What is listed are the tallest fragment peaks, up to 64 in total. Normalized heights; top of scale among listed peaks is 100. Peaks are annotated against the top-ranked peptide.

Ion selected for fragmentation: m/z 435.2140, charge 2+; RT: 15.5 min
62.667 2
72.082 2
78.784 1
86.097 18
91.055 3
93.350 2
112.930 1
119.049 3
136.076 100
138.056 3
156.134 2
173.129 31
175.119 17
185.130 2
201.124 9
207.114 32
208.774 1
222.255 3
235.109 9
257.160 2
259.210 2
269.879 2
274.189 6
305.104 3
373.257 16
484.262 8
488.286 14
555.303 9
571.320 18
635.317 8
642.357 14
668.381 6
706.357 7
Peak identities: imm(V) = 72.082, imm(Y) = 136.076, y1 = 175.119, a2 = 207.114, b2 = 235.109, y2-NH3 = 257.160, y2 = 274.189, y3 = 373.257, y4 = 488.286, y5-CH4SO = 571.320, y5 = 635.317, y6-CH4SO = 642.357, y6 = 706.357
Putative IDs:
#1 YAM[Oxidation]DVVR - 99%
Mods: oxidation on M3
Elemental formula: C37H60N10O12S
Theoretical neutral mass: 868.4113 Da
Mass error: +2.5 ppm
Share of listed intensity explained: 69%
Cleavages seen: 6 of 6
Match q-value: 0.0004
Source protein: Inorganic pyrophosphatase (SMACR_00229, A0A8S9A903)
Taxon: Sordaria macrospora

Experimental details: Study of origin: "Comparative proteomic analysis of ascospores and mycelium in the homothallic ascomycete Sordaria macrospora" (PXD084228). Sampled organism(s): Sordaria macrospora. Recorded for this sample: genotype: wild type; medium: SWG medium. Protein cleavage by trypsin. MS/MS on Q Exactive HF, fragmentation by HCD.